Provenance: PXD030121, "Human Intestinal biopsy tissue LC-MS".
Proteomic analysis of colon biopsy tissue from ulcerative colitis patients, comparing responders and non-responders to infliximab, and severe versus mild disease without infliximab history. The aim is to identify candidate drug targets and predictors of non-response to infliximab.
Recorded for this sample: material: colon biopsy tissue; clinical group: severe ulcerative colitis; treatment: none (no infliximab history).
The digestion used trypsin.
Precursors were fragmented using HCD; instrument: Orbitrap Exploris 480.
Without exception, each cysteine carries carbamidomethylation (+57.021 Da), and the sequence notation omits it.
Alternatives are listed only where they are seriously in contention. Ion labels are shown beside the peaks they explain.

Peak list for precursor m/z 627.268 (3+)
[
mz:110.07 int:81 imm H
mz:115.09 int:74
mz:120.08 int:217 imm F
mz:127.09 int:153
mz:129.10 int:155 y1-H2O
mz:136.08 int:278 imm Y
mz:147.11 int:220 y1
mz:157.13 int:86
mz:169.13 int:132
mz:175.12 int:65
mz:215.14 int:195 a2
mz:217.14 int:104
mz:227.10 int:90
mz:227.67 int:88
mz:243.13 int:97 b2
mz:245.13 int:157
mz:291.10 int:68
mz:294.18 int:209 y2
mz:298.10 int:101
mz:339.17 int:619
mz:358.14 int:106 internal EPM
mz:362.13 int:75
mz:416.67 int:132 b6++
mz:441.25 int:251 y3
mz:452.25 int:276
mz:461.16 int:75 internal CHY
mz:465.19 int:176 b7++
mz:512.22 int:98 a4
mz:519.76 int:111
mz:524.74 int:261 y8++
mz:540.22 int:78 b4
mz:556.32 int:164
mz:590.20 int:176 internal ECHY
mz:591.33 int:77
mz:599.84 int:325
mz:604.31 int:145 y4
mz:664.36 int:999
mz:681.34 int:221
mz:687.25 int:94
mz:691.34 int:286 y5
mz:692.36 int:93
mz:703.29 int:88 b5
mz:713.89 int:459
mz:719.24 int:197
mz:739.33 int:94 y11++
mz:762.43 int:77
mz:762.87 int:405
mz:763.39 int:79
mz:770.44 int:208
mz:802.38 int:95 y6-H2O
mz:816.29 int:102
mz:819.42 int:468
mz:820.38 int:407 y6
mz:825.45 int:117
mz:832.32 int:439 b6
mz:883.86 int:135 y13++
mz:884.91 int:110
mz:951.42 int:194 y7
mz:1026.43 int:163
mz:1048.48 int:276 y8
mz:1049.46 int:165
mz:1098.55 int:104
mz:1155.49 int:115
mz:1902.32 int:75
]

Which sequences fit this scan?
{"IECHYEPMESYFFK": "confident, 99%"}

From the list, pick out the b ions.
b2, b4, b5, b6 and b7.

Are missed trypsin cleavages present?
None present.

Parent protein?
Pleckstrin homology domain-containing family S member 1 (PLEKHS1, Q5SXH7), residues 244 to 257.